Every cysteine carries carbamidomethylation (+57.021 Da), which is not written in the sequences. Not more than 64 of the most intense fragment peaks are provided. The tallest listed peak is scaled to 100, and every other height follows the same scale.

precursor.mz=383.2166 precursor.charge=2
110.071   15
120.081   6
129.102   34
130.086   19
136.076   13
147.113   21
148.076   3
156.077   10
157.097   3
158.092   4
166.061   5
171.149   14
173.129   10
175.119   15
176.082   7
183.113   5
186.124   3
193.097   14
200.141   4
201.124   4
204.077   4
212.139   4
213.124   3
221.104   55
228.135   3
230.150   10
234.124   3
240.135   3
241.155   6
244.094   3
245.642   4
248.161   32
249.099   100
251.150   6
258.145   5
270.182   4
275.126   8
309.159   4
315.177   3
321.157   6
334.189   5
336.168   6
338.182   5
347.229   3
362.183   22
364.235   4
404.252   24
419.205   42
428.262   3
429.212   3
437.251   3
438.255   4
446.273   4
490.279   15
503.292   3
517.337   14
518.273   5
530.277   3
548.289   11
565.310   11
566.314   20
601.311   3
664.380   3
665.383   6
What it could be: {"(-17.03)-QHLGVTK": "99%"}
Modifications: cyclisation to pyroglutamate on the N-terminus; Formula: C34H56N10O10; Theoretical neutral mass: 764.4181 Da; Precursor mass error: +0.7 ppm; Bond coverage: 5 of 6; Protein's organism: Mus musculus
Peak identities: 110.071 = Imm-H, 129.102 = y1-H2O, 130.086 = y1-NH3, 147.113 = y1, 157.097 = internal-GV, 173.129 = internal-VT-CO, 183.113 = internal-VT-H2O, 201.124 = internal-VT, 221.104 = a2, 230.150 = y2-H2O, 240.135 = internal-GVT-H2O, 248.161 = y2, 249.099 = b2, 251.150 = internal-HL, 258.145 = internal-GVT, 270.182 = internal-LGV, 334.189 = a3, 347.229 = y3, 362.183 = b3, 404.252 = y4, 419.205 = b4, 490.279 = a5, 517.337 = y5, 518.273 = b5, 601.311 = b6-H2O

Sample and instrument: The sample was prepared from Mus musculus. Sample details: strain: EGFP-SSC cell line; material: spermatogonial stem cell lysate; treatment: H3K9me2 peptide bait; time: 48 h differentiation co-culture; extract: biotin-streptavidin peptide pull-down, on-bead digest. The proteins had been digested by trypsin. MS instrument: Orbitrap Fusion Lumos. Multiply charged fragments may be listed at their singly charged m/z, since the data were charge-deconvoluted.